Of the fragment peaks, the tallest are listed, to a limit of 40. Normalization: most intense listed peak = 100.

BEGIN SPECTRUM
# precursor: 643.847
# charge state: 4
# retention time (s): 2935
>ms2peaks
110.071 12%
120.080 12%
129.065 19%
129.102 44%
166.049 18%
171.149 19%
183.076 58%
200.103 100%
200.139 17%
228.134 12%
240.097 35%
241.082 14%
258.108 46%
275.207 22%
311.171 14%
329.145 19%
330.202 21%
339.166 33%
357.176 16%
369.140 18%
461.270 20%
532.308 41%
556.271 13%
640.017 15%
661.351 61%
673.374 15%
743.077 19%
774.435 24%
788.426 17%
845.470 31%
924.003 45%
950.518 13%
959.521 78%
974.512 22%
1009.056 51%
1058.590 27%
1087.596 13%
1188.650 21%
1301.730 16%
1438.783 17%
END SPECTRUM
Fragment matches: y(2) +KK (275.207), y(4) +GE (461.270), y(5) +A (532.308), y(6) +E (661.351), y(7) +I (774.435), y(8) +A (845.470), y(9) +E (974.512), y(10) +L (1087.596), y(11) +T (1188.650), y(12) +L (1301.730), y(13) +H (1438.783), y(14)^2 +H (788.426), y(17)^2 +GTL (924.003), y(18)^2 +A (959.521), y(18)^3 (640.017), y(19)^2 +V (1009.056), y(20)^2 +V (1058.590), b(2) +AQ (200.103), b(3) +E (329.145), b(5) +QV (556.271), y(1)-H2O (129.102), y(18)-H2O^2 (950.518), b(2)-NH3 (183.076), int AG (129.065), int QV-CO (200.139), int QV (228.134), int QE-H2O (240.097), int QE (258.108), int EQV-H2O (339.166), int EQV (357.176), H immonium (110.071)
Best hit: AQEQVVAGTLHHLTLEAIEAGEKK (secure, 99%)
Formula: C112H186N32O37
Intensity explained: 87%
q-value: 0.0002
Neutral mass: 2571.359 Da
Order not shown by the fragments: A1-Q2, G8-L10, G21-E22

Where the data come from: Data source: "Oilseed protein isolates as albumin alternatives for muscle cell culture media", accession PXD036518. The study tests bulk oilseed protein isolates from rapeseed, cottonseed and soybean as cheap replacements for recombinant albumin in serum-free media for bovine muscle stem cells. The isolates were characterized by shotgun proteomics to relate their protein composition to their function in culture. The sample: organism: Glycine max; material: soybean protein isolate; extract: alkaline extraction, acid precipitation, soluble at pH 7.2, ultrafiltration 3 kDa. Protease for the digest: trypsin. Mass spectrometer Orbitrap Exploris 480, fragmentation HCD.